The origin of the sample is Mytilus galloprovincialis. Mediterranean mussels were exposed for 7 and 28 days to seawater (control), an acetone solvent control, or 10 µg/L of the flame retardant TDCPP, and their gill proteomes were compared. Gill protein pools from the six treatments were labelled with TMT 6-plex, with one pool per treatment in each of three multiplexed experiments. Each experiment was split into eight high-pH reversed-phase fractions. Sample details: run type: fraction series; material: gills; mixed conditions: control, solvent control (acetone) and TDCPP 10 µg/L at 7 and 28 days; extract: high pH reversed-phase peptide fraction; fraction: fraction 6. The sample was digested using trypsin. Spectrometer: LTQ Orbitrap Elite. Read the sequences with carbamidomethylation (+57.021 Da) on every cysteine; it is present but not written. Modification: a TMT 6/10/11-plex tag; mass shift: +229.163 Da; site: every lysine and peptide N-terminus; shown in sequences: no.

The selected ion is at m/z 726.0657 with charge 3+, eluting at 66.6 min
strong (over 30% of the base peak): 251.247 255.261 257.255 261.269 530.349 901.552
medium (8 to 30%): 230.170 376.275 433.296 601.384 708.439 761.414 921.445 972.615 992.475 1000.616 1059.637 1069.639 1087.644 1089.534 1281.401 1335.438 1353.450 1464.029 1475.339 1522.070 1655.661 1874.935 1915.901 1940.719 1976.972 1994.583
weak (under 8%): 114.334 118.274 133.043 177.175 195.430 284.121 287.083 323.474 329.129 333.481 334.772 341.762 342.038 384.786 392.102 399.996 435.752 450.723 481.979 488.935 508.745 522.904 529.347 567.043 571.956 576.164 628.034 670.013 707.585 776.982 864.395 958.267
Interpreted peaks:
y1 +K	376.28
y2 +G	433.30
y3 +P	530.35
y4 +A	601.38
y5 +C	761.41
y6 +C	921.45
y7 +A	992.48
y8 +P	1089.53
b4	901.55
b5 +V	1000.62
b6 +S	1087.64
b6-H2O	1069.64
a5	972.62
int. PAC	329.13
int. ACC	392.10
immonium C(cam)	133.04
tag ion	230.17
First choice: KGEQVSPACCAPGK (confidence 0.99)
Mods: only the fixed ones | Precursor error: +0.2 ppm | Explained intensity: 42% | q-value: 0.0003 | Neutral mass: 2175.175 Da